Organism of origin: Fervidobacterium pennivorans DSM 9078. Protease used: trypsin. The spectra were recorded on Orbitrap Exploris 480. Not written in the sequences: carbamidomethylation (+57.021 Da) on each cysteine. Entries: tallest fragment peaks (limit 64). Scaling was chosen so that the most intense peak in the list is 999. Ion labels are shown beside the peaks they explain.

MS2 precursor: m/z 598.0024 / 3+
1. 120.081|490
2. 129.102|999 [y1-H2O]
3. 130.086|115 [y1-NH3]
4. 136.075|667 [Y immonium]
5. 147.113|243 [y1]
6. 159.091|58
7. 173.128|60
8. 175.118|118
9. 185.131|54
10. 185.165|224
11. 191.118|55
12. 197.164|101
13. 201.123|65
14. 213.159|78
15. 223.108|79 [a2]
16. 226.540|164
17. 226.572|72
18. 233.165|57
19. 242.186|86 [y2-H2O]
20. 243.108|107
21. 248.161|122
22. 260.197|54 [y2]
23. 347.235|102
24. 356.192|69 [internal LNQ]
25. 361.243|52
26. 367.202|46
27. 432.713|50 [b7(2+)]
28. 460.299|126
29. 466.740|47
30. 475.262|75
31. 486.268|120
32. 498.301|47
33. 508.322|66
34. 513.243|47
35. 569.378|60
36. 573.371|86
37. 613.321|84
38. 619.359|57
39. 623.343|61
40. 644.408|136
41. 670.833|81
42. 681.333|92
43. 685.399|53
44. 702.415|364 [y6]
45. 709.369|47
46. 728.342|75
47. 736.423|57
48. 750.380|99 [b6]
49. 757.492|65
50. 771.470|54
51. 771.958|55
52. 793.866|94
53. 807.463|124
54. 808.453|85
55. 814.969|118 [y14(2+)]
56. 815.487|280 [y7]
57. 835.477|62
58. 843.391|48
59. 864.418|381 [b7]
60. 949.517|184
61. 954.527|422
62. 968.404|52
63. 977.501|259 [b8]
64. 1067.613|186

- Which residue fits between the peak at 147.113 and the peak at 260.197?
  Difference 113.084, in line with leucine or isoleucine (L/I) (residue mass 113.084).

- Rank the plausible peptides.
  YSTRIENLLNQLSLK
Confidence in the match: 99%

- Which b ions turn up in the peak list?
  b6, b7 and b8.